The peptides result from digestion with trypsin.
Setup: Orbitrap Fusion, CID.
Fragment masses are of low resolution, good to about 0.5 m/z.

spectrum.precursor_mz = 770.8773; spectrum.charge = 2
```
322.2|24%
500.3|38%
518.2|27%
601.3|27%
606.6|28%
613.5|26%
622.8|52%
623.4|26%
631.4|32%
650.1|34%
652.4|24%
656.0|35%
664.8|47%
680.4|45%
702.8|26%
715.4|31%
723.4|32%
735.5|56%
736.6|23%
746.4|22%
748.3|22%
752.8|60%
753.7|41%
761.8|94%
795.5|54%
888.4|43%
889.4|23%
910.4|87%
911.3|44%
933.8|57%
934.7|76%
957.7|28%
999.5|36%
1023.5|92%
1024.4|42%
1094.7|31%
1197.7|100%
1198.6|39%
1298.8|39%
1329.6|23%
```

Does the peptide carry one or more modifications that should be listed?
Nope.

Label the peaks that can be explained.
y2 +FR = 322.2 | y5 +DAD = 623.4 | y6 +G = 680.4 | y7 +D = 795.5 | y8 +D = 910.4 | y9 +L = 1023.5 | y10 +A = 1094.7 | y12++ +SF = 664.8 | b5 = 518.2 | b6 +L = 631.4 | b7 +D = 746.4 | b5-H2O = 500.3 | b6-H2O = 613.5 | precursor-H2O++ = 761.8 | y8 13C = 911.3 | y9 13C = 1024.4

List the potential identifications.
1. VLSFALDDGDADFR: very high

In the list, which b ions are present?
b5, b6 and b7.

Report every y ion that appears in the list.
y2, y5, y6, y7, y8, y9, y10 and y12.

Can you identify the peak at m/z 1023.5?
The ion observed at m/z 1023.5 is y9. It represents the last 9 residues (LDDGDADFR), charge 1+.

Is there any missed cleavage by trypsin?
No site was missed.